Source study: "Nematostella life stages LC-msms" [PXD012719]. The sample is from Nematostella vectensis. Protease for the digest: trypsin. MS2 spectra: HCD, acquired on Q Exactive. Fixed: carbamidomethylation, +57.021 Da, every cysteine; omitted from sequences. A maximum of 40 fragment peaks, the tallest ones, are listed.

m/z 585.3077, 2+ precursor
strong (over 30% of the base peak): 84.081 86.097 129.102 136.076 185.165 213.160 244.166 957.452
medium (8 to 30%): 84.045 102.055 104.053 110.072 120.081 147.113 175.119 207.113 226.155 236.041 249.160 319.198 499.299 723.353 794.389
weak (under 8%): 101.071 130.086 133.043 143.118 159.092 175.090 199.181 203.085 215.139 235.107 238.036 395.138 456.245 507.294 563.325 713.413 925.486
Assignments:
147.113: y1
319.198: y3
563.325: y5
723.353: y6
794.389: y7
957.452: y8
213.160: b2
129.102: y1-H2O
130.086: y1-NH3
185.165: a2
207.113: YA-CO internal
215.139: LT internal
235.107: YA internal
395.138: YAC internal
84.081: immonium K-NH3
86.097: immonium L/I
104.053: immonium M
133.043: immonium C(cam)
136.076: immonium Y
Best match: VLYACMLTAK, probability 99%
Mods: only the fixed ones
Explained intensity: 70%
Bonds covered: 6 of 9